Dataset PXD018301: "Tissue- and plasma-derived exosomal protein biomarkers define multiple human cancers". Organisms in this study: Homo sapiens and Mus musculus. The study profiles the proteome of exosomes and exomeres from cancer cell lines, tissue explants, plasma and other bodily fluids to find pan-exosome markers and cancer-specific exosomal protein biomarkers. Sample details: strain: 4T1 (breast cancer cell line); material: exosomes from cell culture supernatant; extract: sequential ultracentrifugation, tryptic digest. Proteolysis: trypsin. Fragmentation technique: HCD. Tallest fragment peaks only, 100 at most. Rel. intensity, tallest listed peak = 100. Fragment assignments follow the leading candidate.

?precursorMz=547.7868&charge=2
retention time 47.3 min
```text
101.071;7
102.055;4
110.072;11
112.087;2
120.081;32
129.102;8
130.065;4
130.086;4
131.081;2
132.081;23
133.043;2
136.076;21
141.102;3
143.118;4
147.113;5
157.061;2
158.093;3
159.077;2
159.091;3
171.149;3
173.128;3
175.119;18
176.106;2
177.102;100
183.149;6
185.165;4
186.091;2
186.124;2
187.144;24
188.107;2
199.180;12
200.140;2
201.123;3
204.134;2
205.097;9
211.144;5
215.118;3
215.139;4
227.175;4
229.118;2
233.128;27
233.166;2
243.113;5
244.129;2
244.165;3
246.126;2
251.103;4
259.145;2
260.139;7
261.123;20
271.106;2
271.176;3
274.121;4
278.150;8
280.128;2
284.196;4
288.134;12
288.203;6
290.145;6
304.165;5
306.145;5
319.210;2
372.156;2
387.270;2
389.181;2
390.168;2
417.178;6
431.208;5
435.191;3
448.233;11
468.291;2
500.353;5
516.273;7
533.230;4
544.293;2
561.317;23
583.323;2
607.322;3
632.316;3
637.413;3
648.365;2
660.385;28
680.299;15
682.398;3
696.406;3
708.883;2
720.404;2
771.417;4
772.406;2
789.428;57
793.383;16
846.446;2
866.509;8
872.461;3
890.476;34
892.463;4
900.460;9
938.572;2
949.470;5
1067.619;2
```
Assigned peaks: y1 = 175.119; y2 = 288.203; y3 = 448.233; y4 = 561.317; y5 = 660.385; y6 = 789.428; y7 = 890.476; b1 = 205.097; b2 = 306.145; b3 = 435.191; y1-NH3 = 158.093; y2-NH3 = 271.176; y3-NH3 = 431.208; y4-NH3 = 544.293; y6-H2O = 771.417; y6-NH3 = 772.406; y7-H2O = 872.461; b2-H2O = 288.134; b3-H2O = 417.178; a1 = 177.102; a2 = 278.150; int EV-CO = 201.123; int EV = 229.118; int LC[+57.0215]-CO = 246.126; int LC[+57.0215] = 274.121; imm(E) = 102.055; imm(R-NH3) = 112.087; imm(F) = 120.081; imm(C(cam)) = 133.043
Best match: [+57.0215]-FTEVLC[+57.0215]LR (confidence 85%)
Precursor error: +0.0 ppm
Matched intensity: 51%
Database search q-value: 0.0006
Taxon: Mus musculus